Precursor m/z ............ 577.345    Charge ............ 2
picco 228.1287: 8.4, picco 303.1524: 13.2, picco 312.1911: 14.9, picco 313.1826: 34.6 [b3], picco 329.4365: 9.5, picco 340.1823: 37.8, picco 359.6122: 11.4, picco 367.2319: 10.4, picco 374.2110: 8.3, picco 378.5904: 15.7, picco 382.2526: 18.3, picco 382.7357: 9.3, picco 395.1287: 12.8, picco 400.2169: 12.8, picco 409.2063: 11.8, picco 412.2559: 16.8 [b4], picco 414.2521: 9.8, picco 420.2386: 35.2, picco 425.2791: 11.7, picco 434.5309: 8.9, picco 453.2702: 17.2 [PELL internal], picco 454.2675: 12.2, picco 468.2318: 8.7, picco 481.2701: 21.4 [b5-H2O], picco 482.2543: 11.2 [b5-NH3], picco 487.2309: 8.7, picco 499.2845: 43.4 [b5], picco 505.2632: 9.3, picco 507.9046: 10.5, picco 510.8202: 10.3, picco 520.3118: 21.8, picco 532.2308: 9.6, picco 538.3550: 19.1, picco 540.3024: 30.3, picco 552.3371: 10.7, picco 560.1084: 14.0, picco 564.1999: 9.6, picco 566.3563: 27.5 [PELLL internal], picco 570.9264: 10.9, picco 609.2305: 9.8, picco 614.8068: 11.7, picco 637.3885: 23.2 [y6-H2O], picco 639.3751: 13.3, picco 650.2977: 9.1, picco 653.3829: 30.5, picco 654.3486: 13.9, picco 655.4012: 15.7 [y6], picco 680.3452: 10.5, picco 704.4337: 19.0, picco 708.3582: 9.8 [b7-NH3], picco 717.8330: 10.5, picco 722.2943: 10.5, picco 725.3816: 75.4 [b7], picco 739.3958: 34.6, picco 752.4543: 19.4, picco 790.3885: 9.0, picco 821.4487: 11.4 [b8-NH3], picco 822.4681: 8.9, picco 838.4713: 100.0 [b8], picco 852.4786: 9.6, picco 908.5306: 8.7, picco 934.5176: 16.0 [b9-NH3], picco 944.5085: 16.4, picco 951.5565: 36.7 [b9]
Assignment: LAQVSPELLLA
ID confidence: 99%
PTMs: none
Chemical formula: C53H92N12O16
Monoisotopic mass: 1152.6754 Da
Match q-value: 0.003
Protein: Exportin-T (XPOT, O43592)
Organism: Homo sapiens
Observed mass: 1152.675 Da

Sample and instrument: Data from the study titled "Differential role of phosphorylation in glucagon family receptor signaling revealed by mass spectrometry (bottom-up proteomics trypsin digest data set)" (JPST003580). Species: Homo sapiens. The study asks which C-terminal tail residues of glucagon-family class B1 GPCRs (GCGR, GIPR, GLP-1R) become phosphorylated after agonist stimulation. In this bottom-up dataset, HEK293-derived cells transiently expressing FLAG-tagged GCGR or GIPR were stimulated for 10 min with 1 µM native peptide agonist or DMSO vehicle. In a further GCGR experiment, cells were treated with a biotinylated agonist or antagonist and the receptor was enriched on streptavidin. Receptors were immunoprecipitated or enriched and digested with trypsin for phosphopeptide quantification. Conditions of this sample: strain: FreeStyle 293-F; material: cells; treatment: vehicle (DMSO); time: 10 min. Proteins were subjected to digestion with trypsin.